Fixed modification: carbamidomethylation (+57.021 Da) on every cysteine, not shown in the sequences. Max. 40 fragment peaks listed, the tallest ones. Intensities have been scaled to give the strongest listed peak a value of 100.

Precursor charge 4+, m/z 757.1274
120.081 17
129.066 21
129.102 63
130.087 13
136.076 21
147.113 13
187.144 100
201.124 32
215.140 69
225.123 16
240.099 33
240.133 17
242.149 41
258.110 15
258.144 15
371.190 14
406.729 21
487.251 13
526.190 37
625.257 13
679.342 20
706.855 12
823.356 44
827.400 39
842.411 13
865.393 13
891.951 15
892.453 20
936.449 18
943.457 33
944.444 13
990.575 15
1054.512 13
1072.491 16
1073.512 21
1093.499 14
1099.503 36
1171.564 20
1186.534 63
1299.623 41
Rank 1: EQNGDVKEAASILQELQVETYGSMEKK picked at isotope +1
P(correct): 0.90
Alternatives: none in contention
Modified residues: none; Chemical formula: C128H210N34O48S; Calculated mass: 3023.4757 Da; Share of listed intensity explained: 39%; Species: Homo sapiens; Observed mass: 3024.480 Da (M+1 peak); Residues the ladder does not order: E1-Q2, N3-I12, L13-E15, G22-K26
Annotation: 129.102: y1-H2O, 1299.623: y11, 526.190: b5-H2O, 943.457: y8, 240.099: b2-H2O, 136.076: imm(Y), 1171.564: y10, 679.342: y6, 892.453: y15 2+ iso1, 1072.491: y9, 891.951: y15 2+, 258.110: b2, 371.190: int(LQE), 147.113: y1, 130.087: y1-NH3, 842.411: y7, 625.257: b6-H2O, 706.855: y12 2+

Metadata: organism=Homo sapiens. The peptides come from proteins digested with trypsin. Fragmented by HCD.